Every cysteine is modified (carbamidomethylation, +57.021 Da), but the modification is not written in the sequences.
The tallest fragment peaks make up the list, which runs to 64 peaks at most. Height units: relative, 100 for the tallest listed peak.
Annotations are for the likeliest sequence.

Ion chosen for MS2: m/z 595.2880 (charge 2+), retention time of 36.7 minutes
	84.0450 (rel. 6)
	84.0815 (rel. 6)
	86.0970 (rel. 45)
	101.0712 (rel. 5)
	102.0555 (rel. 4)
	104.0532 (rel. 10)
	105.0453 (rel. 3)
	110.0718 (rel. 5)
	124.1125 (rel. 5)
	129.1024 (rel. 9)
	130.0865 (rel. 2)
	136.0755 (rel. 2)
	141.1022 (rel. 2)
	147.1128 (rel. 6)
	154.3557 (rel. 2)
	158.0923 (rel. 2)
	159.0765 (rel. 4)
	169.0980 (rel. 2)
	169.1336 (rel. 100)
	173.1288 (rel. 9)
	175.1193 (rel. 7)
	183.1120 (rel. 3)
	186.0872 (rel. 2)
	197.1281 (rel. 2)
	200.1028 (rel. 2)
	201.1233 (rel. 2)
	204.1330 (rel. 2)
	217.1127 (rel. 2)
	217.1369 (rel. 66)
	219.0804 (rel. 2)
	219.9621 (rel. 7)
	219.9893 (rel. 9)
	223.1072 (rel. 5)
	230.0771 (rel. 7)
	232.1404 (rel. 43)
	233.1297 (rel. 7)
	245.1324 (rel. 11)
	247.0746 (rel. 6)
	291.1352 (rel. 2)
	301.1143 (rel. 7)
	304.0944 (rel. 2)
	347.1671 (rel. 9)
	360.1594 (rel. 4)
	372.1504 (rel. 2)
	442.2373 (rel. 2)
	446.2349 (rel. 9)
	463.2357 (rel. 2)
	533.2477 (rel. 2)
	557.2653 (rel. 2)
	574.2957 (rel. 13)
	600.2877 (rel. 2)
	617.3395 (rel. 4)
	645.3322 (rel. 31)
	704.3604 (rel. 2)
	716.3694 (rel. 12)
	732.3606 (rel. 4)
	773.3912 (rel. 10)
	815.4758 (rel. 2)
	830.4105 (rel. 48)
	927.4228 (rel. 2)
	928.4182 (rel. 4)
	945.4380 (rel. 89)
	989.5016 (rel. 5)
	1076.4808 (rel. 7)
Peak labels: {"y1": 175.12, "y2": 232.14, "y3": 347.17, "y4": 446.23, "y5": 574.30, "y6": 645.33, "y7": 716.37, "y8": 773.39, "y9": 830.41, "y10": 945.44, "y11": 1076.48, "b2": 245.13, "b3": 360.16, "y1-NH3": 158.09, "y5-NH3": 557.27, "y10-H2O": 927.42, "y10-NH3": 928.42, "a2": 217.14, "internal-GGA": 186.09, "internal-AQ": 200.10, "internal-MD-CO": 219.08, "internal-DGG": 230.08, "internal-MD": 247.07, "internal-DGGA": 301.11, "internal-MDG": 304.09, "Imm-Q-NH3": 84.05, "Imm-L/I": 86.10, "Imm-Q": 101.07, "Imm-M": 104.05}
ID: LMDGGAAQVDGR, 99%
PTMs: none
Molecular formula: C47H80N16O18S
Theoretical neutral mass: 1188.5557 Da
Mass error: +4.8 ppm
Backbone bonds with an ion: 11 of 11
Protein's organism: Drosophila melanogaster
Precursor neutral mass: 1188.561 Da
Stretches of unproven order: none

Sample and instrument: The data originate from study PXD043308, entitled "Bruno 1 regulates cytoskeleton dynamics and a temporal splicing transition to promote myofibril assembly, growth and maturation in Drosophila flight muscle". The material is from Drosophila melanogaster. Conditions of this sample: material: flight muscle. The protease here was trypsin. MS2 spectra: HCD, acquired on Q Exactive HF.